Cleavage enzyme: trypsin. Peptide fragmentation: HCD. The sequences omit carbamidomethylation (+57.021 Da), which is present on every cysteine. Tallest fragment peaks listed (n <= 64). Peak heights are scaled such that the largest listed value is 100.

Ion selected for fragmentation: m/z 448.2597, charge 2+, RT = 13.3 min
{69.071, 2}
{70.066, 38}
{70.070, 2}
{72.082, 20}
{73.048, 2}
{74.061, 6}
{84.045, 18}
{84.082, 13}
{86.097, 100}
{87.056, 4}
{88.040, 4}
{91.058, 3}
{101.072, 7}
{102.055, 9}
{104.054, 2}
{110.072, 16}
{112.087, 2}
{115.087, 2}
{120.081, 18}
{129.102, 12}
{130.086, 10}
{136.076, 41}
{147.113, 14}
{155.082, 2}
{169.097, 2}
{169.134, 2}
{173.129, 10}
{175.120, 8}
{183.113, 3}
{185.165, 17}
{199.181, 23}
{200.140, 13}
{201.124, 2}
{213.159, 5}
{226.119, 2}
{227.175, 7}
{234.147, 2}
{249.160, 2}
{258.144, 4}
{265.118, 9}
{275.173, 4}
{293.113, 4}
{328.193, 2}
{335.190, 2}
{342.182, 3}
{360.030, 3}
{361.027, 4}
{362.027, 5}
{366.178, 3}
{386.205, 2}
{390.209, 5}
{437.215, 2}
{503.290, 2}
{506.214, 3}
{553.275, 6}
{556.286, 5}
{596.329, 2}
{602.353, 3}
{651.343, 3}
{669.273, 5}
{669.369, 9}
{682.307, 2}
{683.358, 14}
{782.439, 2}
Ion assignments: 175.12 (y(1)+ +R), 596.33 (y(6)+), 683.36 (y(7)+ +S), 342.18 (y(7)++), 782.44 (y(8)+ +V), 213.16 (b(2)+ +IV), 185.17 (a(2)+), 72.08 (immonium V), 86.10 (immonium L/I), 110.07 (immonium H), 112.09 (immonium R-NH3)
Top candidate: IVSGGIHGR [very low, 30%]
Observed mass: 894.505 Da